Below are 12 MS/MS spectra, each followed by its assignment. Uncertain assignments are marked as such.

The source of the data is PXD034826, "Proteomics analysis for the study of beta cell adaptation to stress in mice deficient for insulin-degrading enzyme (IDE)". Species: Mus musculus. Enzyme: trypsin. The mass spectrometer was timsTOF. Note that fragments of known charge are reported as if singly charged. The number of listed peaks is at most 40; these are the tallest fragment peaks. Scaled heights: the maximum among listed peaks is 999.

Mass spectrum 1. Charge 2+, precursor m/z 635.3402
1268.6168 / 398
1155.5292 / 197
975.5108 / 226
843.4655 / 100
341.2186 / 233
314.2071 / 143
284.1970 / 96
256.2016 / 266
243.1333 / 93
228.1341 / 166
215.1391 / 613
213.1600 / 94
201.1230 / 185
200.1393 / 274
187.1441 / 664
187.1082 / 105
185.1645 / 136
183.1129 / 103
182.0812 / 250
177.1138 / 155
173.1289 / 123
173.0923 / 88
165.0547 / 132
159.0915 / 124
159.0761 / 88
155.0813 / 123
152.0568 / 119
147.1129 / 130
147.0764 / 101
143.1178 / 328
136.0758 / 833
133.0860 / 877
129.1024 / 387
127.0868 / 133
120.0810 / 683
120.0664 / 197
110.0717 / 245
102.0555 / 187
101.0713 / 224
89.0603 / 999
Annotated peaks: 182.08 -> y1, 975.51 -> b8, 843.47 -> b7-NH3, 101.07 -> Q immonium, 136.08 -> Y immonium
Putative IDs: {"KLQLDYVDLY": "60%"}

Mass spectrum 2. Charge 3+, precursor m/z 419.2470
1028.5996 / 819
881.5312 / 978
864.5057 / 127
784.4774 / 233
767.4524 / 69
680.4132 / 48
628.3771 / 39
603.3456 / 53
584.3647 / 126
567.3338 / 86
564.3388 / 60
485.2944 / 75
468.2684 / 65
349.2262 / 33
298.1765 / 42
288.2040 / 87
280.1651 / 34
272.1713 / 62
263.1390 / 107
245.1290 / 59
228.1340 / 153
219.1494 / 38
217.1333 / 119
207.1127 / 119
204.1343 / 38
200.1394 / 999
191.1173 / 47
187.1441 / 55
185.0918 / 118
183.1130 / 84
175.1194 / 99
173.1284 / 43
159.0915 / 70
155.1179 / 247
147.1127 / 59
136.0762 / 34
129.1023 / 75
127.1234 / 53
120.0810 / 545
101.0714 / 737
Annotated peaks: 175.12 -> y1, 272.17 -> y2, 485.29 -> y4, 349.23 -> y6++, 784.48 -> y7, 881.53 -> y8, 468.27 -> y4-NH3, 680.41 -> y6-NH3, 767.45 -> y7-NH3, 864.51 -> y8-NH3, 159.09 -> W immonium
Putative IDs: {"VSWPSVLGRPR isolated at M+2": "85%"}
Backbone bonds with an ion: 6 of 10; Stretches of unproven order: V1-W3, V6-L7, G8-R9

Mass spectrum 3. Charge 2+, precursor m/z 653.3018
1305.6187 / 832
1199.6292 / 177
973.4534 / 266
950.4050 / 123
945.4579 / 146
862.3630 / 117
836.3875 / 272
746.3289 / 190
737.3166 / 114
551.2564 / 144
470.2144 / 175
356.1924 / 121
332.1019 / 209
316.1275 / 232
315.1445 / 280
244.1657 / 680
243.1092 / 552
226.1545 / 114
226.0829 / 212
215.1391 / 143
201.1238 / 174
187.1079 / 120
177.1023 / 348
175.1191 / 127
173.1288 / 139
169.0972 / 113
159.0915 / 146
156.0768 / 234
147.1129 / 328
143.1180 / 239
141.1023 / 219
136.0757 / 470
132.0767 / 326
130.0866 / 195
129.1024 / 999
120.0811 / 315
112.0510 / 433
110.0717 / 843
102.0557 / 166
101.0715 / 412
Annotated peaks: 470.21 -> y3, 950.41 -> y7, 243.11 -> b2, 356.19 -> b3, 737.32 -> b6, 836.39 -> b7, 973.45 -> b8, 551.26 -> b9++, 315.14 -> y2-H2O, 316.13 -> y2-NH3, 226.08 -> b2-NH3, 945.46 -> a8, 101.07 -> Q immonium, 102.06 -> E immonium, 110.07 -> H immonium, 159.09 -> W immonium
Putative IDs: {"NQLHDEVHQW": "99%"}
Backbone bonds with an ion: 6 of 9; Stretches of unproven order: N1-Q2, H4-E6

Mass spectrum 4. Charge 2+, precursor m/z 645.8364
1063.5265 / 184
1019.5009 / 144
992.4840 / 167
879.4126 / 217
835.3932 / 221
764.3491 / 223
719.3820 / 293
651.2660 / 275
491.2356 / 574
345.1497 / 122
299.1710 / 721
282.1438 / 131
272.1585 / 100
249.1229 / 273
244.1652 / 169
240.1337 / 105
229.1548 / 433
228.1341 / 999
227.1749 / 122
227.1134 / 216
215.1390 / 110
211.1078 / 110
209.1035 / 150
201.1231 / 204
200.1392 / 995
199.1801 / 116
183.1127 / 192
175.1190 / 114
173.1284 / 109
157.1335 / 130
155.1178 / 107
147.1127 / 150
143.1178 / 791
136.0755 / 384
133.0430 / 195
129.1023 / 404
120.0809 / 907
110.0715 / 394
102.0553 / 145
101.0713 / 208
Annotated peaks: 229.15 -> y2, 719.38 -> y7, 879.41 -> y8, 1063.53 -> y10, 228.13 -> b2, 299.17 -> b3, 211.11 -> b2-NH3, 282.14 -> b3-NH3, 200.14 -> a2, 209.10 -> int HA, 491.24 -> int PANHA, 110.07 -> H immonium, 133.04 -> C(cam) immonium
Putative IDs: {"NLALC[+57.0215]PANHAPL": "80%"}

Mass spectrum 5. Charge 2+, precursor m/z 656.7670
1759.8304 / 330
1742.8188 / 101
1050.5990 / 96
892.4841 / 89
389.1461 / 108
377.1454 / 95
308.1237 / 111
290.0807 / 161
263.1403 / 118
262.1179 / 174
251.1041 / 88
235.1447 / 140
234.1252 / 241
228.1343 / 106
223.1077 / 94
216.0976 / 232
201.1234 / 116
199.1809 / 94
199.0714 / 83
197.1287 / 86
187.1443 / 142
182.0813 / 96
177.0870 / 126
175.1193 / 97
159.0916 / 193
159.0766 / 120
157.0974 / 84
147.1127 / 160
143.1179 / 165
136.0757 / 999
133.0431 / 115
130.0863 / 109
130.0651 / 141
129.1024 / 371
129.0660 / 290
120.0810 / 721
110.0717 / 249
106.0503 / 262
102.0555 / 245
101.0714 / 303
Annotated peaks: 106.05 -> y1, 177.09 -> y2, 262.12 -> b2, 377.15 -> b3, 159.08 -> y2-H2O, 216.10 -> y3-H2O, 234.13 -> a2, 228.13 -> int VGA, 389.15 -> int C[+57.0215]EV, 102.06 -> E immonium, 120.08 -> F immonium, 133.04 -> C(cam) immonium, 159.09 -> W immonium
Putative IDs: {"NFDAGWC[+57.0215]EVGAS": "70%"}

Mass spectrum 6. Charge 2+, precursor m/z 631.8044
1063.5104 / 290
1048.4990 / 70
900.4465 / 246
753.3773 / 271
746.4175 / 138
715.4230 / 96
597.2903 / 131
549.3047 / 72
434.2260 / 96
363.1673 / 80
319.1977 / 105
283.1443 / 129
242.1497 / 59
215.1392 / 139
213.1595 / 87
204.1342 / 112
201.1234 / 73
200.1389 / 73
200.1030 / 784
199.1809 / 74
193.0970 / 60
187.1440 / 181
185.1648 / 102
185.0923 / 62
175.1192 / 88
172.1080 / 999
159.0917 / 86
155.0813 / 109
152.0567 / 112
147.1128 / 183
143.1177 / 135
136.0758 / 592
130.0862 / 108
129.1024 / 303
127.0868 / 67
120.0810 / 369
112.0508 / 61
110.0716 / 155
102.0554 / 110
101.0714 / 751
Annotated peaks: 147.11 -> y1, 319.20 -> y3, 434.23 -> y4, 597.29 -> y5, 753.38 -> y7, 900.45 -> y8, 1063.51 -> y9, 200.10 -> b2, 363.17 -> b3, 129.10 -> y1-H2O, 130.09 -> y1-NH3, 200.14 -> y2-H2O, 201.12 -> y2-NH3, 101.07 -> a1, 172.11 -> a2, 120.08 -> F immonium, 136.08 -> Y immonium
Putative IDs: {"[+57.0215]-AAYFGVYDTAK": "70%"}

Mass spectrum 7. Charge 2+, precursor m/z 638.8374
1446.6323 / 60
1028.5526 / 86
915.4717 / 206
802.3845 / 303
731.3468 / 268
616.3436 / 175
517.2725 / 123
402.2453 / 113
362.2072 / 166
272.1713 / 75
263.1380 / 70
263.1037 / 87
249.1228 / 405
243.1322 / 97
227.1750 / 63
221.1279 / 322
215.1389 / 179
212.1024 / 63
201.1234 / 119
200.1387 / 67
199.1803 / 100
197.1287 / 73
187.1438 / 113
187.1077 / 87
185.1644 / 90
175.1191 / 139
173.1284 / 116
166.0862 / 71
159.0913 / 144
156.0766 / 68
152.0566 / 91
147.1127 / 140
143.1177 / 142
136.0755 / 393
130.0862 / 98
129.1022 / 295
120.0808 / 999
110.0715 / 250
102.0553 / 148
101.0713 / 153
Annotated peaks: 175.12 -> y1, 272.17 -> y2, 731.35 -> y6, 802.38 -> y7, 915.47 -> y8, 1028.55 -> y9, 249.12 -> b2, 362.21 -> b3, 221.13 -> a2, 199.18 -> int LL-CO, 215.14 -> int IE-CO, 227.18 -> int LL, 243.13 -> int IE, 102.06 -> E immonium, 120.08 -> F immonium
Putative IDs: {"TFLLAGIEC[+57.0215]PR": "99%"}
Backbone bonds with an ion: 6 of 10; Stretches of unproven order: T1-F2, G6-C9

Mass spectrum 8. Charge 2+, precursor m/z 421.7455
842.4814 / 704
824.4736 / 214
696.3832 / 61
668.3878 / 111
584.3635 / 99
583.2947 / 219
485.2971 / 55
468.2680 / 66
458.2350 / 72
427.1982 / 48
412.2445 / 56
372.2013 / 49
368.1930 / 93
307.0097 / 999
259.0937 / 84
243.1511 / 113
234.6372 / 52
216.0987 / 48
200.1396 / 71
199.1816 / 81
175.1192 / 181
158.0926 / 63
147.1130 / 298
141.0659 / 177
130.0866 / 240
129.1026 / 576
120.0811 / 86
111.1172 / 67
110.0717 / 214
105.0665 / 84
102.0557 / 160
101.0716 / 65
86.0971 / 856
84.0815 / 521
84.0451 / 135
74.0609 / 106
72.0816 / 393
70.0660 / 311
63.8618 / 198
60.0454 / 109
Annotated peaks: 147.11 -> y1, 216.10 -> b2, 372.20 -> b3, 583.29 -> b5, 696.38 -> b6, 129.10 -> y1-H2O, 130.09 -> y1-NH3, 60.05 -> a1, 668.39 -> a6, 70.07 -> P immonium, 84.05 -> Q-NH3 immonium, 84.08 -> K-NH3 immonium, 86.10 -> L/I immonium, 101.07 -> Q immonium
Putative IDs: {"SQRPNLK": "50%"}

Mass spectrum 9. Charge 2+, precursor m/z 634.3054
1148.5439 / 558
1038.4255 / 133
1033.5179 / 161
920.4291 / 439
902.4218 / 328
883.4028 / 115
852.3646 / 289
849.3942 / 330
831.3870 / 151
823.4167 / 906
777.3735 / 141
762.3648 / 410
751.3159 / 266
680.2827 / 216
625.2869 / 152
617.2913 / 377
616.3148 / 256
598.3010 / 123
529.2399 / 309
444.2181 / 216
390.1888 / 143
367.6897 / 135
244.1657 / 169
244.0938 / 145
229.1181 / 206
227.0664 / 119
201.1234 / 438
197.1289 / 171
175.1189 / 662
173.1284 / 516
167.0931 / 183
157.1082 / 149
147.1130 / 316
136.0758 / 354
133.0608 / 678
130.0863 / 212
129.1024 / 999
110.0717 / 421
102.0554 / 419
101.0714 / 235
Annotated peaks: 175.12 -> y1, 598.30 -> y5, 823.42 -> y7, 201.12 -> b2, 157.11 -> y1-H2O, 920.43 -> y8-H2O, 173.13 -> a2, 101.07 -> Q immonium, 102.06 -> E immonium, 110.07 -> H immonium
Putative IDs: {"SLEDPQTHANR": "45%"}

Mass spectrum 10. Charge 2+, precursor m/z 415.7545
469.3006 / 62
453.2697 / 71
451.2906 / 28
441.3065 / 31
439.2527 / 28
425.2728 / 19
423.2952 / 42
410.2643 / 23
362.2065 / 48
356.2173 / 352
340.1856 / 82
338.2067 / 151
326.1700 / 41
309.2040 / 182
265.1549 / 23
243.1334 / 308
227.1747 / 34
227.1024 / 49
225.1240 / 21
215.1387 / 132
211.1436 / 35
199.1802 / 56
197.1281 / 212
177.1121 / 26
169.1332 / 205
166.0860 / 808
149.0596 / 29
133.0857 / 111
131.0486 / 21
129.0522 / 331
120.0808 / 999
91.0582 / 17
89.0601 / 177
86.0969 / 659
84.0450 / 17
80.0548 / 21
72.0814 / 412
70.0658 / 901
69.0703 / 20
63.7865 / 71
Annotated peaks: 166.09 -> y1, 265.15 -> y2, 362.21 -> y3, 243.13 -> b2, 356.22 -> b3, 469.30 -> b4, 225.12 -> b2-H2O, 338.21 -> b3-H2O, 451.29 -> b4-H2O, 215.14 -> a2, 441.31 -> a4, 169.13 -> int PV-CO, 197.13 -> int PV, 199.18 -> int IL-CO, 211.14 -> int IP, 227.17 -> int IL, 423.30 -> int LIPV, 70.07 -> P immonium, 72.08 -> V immonium, 84.05 -> E-H2O immonium, 86.10 -> L/I immonium, 120.08 -> F immonium
Putative IDs: {"EILIPVF": "95%"}
Backbone bonds with an ion: 5 of 6; Stretches of unproven order: E1-I2

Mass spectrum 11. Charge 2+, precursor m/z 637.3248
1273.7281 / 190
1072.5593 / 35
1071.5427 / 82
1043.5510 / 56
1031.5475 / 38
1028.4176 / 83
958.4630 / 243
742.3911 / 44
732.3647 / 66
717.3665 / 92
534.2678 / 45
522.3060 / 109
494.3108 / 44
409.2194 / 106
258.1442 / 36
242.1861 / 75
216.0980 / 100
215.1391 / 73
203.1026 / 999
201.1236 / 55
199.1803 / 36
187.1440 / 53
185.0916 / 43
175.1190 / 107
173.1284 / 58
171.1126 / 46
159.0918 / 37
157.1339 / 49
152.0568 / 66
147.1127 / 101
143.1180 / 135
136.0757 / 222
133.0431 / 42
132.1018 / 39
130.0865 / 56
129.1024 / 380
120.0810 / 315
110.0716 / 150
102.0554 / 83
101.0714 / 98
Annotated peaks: 203.10 -> y2, 171.11 -> b2, 409.22 -> b4, 522.31 -> b5, 742.39 -> b7, 958.46 -> b9, 1071.54 -> b10, 185.09 -> y2-H2O, 143.12 -> a2, 494.31 -> a5, 1043.55 -> a10, 187.14 -> int IT-CO, 215.14 -> int IT, 110.07 -> H immonium, 136.08 -> Y immonium
Putative IDs: {"GITHIGYTDLPS": "99%"}
Backbone bonds with an ion: 6 of 11; Stretches of unproven order: G1-I2, T3-H4, G6-Y7, T8-D9, P11-S12

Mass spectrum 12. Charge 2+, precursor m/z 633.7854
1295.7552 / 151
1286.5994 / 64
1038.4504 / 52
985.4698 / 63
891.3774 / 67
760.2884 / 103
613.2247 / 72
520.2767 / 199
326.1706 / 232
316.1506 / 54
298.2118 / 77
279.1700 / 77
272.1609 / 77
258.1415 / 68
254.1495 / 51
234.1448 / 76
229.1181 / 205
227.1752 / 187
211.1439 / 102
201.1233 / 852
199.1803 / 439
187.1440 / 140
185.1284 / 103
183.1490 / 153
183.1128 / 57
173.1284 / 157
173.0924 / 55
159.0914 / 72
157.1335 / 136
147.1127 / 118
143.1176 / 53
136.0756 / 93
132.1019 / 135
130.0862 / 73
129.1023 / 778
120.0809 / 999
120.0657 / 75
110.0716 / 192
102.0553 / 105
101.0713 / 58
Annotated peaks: 132.10 -> y1, 279.17 -> y2, 891.38 -> y8, 1038.45 -> y9, 229.12 -> b2, 201.12 -> a2, 102.06 -> E immonium, 110.07 -> H immonium, 120.08 -> F immonium
Putative IDs: {"DLFSDGHSEFL": "65%"}